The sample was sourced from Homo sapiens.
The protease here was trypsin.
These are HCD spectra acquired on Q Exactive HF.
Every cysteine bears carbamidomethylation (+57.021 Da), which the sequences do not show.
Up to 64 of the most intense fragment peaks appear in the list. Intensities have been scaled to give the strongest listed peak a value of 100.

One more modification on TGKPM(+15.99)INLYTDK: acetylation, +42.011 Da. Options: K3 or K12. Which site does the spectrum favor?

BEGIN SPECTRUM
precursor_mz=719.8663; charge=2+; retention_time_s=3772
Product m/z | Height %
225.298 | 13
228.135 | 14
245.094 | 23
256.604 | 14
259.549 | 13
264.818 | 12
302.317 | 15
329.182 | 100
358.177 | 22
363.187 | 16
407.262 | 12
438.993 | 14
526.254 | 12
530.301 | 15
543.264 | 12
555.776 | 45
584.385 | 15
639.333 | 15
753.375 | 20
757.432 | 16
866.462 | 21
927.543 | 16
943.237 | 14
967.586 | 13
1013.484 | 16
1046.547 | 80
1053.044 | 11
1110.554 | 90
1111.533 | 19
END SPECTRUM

The site turns out to be K3: TGK(+42.01)PM(+15.99)INLYTDK. With the modification on K3 there is a fit to b3 at 329.182, y9(2+) at 555.776 and y9 at 1110.554; with it on K12 there is not.

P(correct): 98%
Ions assigned:
329.182,b3
1110.554,y9
1046.547,y9-64
555.776,y9(2+)
245.094,int PM(+15.99)
358.177,int PM(+15.99)I
866.462,y7
753.375,y6
363.187,y3
1013.484,y8
639.333,y5
228.135,int GK(+42.01)
526.254,y4